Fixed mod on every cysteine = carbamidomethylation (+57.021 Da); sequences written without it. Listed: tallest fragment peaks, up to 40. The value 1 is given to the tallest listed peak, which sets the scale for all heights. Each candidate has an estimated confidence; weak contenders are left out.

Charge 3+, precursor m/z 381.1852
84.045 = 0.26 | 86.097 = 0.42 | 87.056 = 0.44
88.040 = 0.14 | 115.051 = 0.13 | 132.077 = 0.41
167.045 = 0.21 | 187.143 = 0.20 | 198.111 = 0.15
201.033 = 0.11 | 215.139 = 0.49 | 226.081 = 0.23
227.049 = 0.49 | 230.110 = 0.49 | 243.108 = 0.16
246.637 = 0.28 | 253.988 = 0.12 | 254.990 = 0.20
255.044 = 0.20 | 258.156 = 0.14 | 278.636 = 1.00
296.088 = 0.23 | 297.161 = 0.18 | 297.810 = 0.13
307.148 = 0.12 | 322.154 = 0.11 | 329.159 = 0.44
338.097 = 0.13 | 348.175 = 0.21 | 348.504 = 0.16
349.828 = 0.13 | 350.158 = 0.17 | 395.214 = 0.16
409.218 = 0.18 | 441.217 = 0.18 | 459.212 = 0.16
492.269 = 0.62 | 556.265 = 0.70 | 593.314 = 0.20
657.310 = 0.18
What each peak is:
  322.154 y2 +M(+15.99)R
  459.212 y3 +H
  230.110 y3²⁺
  556.265 y4 +P
  278.636 y4²⁺
  657.310 y5 +T
  329.159 y5²⁺
  243.108 b2 +NQ
  258.156 y2-CH4SO
  395.214 y3-CH4SO
  198.111 y3-CH4SO²⁺
  492.269 y4-CH4SO
  246.637 y4-CH4SO²⁺
  593.314 y5-CH4SO
  297.161 y5-CH4SO²⁺
  441.217 y7-H2O²⁺
  226.081 b2-NH3
  87.056 a1
  187.143 internal IT-CO
  215.139 internal IT
  84.045 immonium E-H2O
  86.097 immonium L/I
Assignment: NQEITPHM(+15.99)R (99%)
Mods: oxidation on M8 | Molecular formula: C46H76N16O16S | Theoretical neutral mass: 1140.5346 Da | Precursor error: -0.7 ppm | Intensity explained: 67% | Cleavages seen: 5 of 8 | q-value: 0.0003 | Neutral mass: 1140.534 Da | Residues the ladder does not order: N1-Q2, E3-I4, M8-R9

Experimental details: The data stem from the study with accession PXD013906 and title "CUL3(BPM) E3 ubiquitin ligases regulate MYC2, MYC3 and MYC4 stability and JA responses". The sample was obtained from Arabidopsis thaliana. Experimental condition: material: seedlings; genotype: 35S:GFP-BPM6 overexpression; extract: co-immunoprecipitation. The enzyme used for digestion was trypsin. Instrument of acquisition: Q Exactive.